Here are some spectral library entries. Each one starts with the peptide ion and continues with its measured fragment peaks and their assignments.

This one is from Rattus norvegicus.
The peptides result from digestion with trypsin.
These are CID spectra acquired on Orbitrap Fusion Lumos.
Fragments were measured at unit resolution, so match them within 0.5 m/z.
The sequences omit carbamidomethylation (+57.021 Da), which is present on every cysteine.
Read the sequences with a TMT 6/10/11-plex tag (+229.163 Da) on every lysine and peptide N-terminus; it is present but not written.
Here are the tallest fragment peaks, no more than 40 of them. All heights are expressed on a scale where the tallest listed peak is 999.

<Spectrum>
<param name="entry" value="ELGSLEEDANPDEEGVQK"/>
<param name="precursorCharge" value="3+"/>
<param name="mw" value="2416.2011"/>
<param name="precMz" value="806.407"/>
<peak_mz>376.3 471.2 487.3 498.3 504.3 505.3 528.2 551.9 557.0 566.0 587.2 587.9 603.3 623.0 627.2 644.4 660.4 661.4 729.4 741.7 789.5 794.9 858.4 870.7 879.6 899.2 908.2 943.7 948.8 957.5 958.1 987.6 1114.5 1130.6 1131.6 1173.6 1174.6 1287.7 1288.7 1289.8</peak_mz>
<I>245 142 130 139 999 195 84 101 249 730 117 88 90 217 105 83 351 101 96 96 158 211 141 132 201 95 454 101 133 631 649 118 184 322 163 279 129 768 516 83</I>
<ion>"y1+" "" "y2-NH3+" "" "y2+" "y2+ 13C" "" "b8++" "" "y8++" "b9++" "" "y3+" "y9++" "" "b10++" "y4+" "y4+ 13C" "b5+" "" "y5+" "" "b6+" "" "b14++" "" "b15++" "" "" "b16++" "" "b7+" "" "y8+" "y8+ 13C" "b9+" "b9+ 13C" "b10+" "b10+ 13C" ""</ion>
</Spectrum>
Confidence: high, 99%